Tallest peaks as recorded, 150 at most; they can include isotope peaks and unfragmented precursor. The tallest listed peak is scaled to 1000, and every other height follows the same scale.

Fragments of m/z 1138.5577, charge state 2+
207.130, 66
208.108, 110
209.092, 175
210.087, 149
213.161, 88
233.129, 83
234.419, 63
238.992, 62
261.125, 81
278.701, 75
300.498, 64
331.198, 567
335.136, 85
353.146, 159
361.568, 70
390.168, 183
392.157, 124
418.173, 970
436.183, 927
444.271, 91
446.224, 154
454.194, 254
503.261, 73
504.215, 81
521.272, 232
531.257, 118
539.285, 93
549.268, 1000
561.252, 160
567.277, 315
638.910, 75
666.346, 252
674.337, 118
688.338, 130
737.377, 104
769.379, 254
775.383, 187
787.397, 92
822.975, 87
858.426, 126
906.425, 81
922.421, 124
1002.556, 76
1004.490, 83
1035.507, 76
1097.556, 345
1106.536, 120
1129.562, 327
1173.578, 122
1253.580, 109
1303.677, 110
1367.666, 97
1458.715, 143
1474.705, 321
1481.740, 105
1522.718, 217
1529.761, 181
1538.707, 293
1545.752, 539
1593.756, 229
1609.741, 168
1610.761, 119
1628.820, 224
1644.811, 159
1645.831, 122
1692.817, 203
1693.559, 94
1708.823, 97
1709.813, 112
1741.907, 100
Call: QPGSTIVAGDIMAIM[+15.9949]TLDDPSK 0.98
Chemical formula: C96H162N24O35S2
Theoretical neutral mass: 2275.1076 Da
Mass error: -3.0 ppm
Intensity explained: 36%
Bond coverage: 11 of 21
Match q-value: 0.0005
From protein: Acetyl-CoA carboxylase (ACC1, Q00955)
Protein positions: 753-774
Residues the ladder does not order: Q1-I6, G9-M12, P20-K22
Matched peaks: 331.20 is y3, 446.22 is y4, 561.25 is y5, 674.34 is y6, 775.38 is y7, 922.42 is y8, 1035.51 is y9, 1106.54 is y10, 1522.72 is y14, 1593.76 is y15, 1692.82 is y16, 858.43 is y8-CH4SO, 1173.58 is y11-CH4SO, 1458.72 is y14-CH4SO, 1529.76 is y15-CH4SO, 1628.82 is y16-CH4SO, 1741.91 is y17-CH4SO, 208.11 is b2-H2O, 209.09 is b2-NH3, 353.15 is b4-NH3, 454.19 is b5-NH3, 567.28 is b6-NH3, 666.35 is b7-NH3, 737.38 is b8-NH3, 1129.56 is parent-H2O²⁺

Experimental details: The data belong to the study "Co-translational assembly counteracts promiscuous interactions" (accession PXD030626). The sample analysed here came from Saccharomyces cerevisiae. Sample conditions: material: affinity pull-down eluate. Proteins were subjected to digestion with trypsin. MS used: Orbitrap Fusion Lumos. Fragments with a clear isotope pattern were recalculated as singly charged ions.